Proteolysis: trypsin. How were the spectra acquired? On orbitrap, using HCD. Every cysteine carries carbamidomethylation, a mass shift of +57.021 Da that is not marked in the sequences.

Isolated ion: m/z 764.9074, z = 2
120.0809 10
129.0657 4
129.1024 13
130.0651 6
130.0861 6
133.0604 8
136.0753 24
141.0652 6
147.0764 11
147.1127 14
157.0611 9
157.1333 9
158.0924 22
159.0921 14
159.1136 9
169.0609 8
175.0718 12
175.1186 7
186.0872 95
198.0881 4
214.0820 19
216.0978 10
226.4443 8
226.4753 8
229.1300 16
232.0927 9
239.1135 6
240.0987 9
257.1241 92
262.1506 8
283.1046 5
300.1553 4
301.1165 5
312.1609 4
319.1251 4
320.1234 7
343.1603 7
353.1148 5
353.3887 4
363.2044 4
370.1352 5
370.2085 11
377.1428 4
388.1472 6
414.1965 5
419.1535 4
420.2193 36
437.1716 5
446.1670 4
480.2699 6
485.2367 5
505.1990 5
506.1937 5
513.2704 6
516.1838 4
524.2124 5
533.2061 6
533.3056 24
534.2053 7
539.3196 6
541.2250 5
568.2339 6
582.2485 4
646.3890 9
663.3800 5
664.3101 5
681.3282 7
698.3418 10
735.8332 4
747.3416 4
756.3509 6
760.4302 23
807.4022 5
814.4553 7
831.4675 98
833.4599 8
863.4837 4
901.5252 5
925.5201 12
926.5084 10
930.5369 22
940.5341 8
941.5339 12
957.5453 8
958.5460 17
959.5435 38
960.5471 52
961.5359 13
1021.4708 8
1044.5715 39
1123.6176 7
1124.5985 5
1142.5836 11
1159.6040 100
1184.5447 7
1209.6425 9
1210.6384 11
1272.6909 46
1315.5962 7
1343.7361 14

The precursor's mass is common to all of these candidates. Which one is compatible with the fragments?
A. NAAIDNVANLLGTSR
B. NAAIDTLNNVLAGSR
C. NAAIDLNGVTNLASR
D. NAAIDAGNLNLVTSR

NAAIDNVANLLGTSR, listed as A. b and y ions that find a matching peak: 17 for A, 11 for B, 11 for C and 11 for D.

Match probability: 99%
Ions assigned: y1+ (175.1186) | y2+ (262.1506) | y4+ (420.2193) | y5+ (533.3056) | y6+ (646.3890) | y7+ (760.4302) | y8+ (831.4675) | y9+ (930.5369) | y10+ (1044.5715) | y11+ (1159.6040) | y12+ (1272.6909) | y13+ (1343.7361) | b2+ (186.0872) | b3+ (257.1241) | b4+ (370.2085) | b5+ (485.2367) | b7+ (698.3418) | y11-NH3+ (1142.5836) | b2-NH3+ (169.0609) | b3-H2O+ (239.1135) | b3-NH3+ (240.0987) | b6-NH3+ (582.2485) | a2+ (158.0924) | a3+ (229.1300) | internal AID (300.1553) | internal IDN (343.1603) | internal AIDN (414.1965)